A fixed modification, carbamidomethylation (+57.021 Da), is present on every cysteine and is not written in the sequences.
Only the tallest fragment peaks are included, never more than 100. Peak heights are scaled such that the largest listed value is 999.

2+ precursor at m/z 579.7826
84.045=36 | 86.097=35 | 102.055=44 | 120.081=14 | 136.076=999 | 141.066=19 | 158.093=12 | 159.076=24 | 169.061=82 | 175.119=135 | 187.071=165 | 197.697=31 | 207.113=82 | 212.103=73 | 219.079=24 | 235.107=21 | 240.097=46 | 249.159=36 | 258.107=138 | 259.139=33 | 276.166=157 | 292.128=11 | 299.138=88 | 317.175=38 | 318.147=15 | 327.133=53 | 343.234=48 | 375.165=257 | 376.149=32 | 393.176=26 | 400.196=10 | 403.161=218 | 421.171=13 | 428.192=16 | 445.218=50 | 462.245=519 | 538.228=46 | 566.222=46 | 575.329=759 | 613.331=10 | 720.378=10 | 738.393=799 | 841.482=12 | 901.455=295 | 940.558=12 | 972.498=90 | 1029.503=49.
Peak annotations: 175.119 is y1; 276.166 is y2; 462.245 is y3; 575.329 is y4; 738.393 is y5; 901.455 is y6; 972.498 is y7; 187.071 is b2; 258.107 is b3; 421.171 is b4; 158.093 is y1-NH3; 259.139 is y2-NH3; 445.218 is y3-NH3; 720.378 is y5-H2O; 169.061 is b2-H2O; 240.097 is b3-H2O; 403.161 is b4-H2O; 566.222 is b5-H2O; 102.055 is a1; 159.076 is a2; 393.176 is a4; 207.113 is int(AY-CO); 235.107 is int(AY); 292.128 is int(GAY); 299.138 is int(YY-CO); 327.133 is int(YY); 84.045 is imm(E-H2O); 86.097 is imm(L/I); 136.076 is imm(Y)
Proposed sequence: EGAYYLWTR
Match confidence: confident
Theoretical neutral mass: 1157.5506 Da
Mass error: +0.1 ppm
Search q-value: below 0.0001
Source protein: Spermatogenesis-associated protein 20-like TRX domain-containing protein (SMACR_06007, A0A8S8ZDQ0)
Residues: 488-496
Species: Sordaria macrospora
Measured neutral mass: 1157.551 Da
Order not shown by the fragments: E1-G2

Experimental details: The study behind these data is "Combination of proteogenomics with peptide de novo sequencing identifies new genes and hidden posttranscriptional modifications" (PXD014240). Biological source: Sordaria macrospora. The sample: strain: R19027 (wild type); genotype: wild type; genome: PRJNA391581; material: mycelium; time: 7 days; medium: BMM liquid medium; method: trypsin digestion, pH 8. Digestion of the proteins employed trypsin.